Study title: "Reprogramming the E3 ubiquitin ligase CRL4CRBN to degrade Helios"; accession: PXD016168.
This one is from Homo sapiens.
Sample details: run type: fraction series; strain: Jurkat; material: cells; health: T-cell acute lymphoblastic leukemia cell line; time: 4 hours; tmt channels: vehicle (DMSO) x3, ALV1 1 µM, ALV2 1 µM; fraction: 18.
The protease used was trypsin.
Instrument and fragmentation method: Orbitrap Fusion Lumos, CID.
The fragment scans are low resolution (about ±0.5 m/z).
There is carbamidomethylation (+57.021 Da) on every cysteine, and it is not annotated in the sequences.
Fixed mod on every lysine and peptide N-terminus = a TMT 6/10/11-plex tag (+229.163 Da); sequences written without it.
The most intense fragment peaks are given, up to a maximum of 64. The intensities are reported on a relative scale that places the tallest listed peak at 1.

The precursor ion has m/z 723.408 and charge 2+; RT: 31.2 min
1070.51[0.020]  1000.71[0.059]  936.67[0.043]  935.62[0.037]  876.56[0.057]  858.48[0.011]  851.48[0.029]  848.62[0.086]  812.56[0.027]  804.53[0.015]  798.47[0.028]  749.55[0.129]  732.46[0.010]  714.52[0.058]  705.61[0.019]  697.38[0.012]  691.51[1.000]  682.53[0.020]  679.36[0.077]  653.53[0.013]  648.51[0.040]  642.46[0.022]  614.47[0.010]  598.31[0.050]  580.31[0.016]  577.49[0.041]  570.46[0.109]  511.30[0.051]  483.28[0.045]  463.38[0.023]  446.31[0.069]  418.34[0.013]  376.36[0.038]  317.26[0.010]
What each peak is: 317.26 b1, 376.36 y1, 418.34 a2, 446.31 b2, 570.46 y3, 642.46 b4, 714.52 parent-18^2, 848.62 a6, 858.48 b6-18, 876.56 b6, 1000.71 y7, 1070.51 b8
Peptide call: SEPVSM[+15.9949]PPK
How sure: confident
Modified residues: oxidation on M6 | Theoretical neutral mass: 1444.8001 Da | Organism: Homo sapiens | Precursor neutral mass: 1444.801 Da